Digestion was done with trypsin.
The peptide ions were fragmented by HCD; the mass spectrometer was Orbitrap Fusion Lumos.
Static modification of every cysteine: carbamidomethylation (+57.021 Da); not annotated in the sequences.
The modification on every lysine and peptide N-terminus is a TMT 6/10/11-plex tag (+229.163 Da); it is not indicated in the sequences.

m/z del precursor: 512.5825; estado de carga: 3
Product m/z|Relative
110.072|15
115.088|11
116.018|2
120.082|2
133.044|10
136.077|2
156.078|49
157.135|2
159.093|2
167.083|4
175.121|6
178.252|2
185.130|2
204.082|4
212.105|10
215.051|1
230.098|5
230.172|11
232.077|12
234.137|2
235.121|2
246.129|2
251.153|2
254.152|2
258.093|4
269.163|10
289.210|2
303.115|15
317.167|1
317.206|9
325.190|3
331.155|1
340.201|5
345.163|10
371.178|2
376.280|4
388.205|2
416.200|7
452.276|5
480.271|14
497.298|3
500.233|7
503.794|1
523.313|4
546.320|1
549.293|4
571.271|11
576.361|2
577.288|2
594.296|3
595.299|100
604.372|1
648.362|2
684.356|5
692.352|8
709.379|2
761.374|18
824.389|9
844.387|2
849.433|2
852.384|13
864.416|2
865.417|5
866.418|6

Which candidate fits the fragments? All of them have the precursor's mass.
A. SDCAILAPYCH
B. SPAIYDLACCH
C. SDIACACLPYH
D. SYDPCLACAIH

Candidate D.

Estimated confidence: confident, 99%
Annotated peaks:
H immonium 110.07
C(cam) immonium 133.04
Y immonium 136.08
y1 156.08
LA-CO internal 157.14
LA internal 185.13
AC-CO internal 204.08
PC-CO internal 230.10
intact tag 230.17
AC internal 232.08
y2-H2O 251.15
PC internal 258.09
y2 269.16
a1 289.21
ACA internal 303.12
b1 317.21
y3 340.20
CLA internal 345.16
PCL internal 371.18
LACA internal 416.20
a2 452.28
b2 480.27
y4 500.23
y5 571.27
b3-H2O 577.29
b3 595.30
y6 684.36
b4 692.35
a5 824.39
y7 844.39
b5 852.38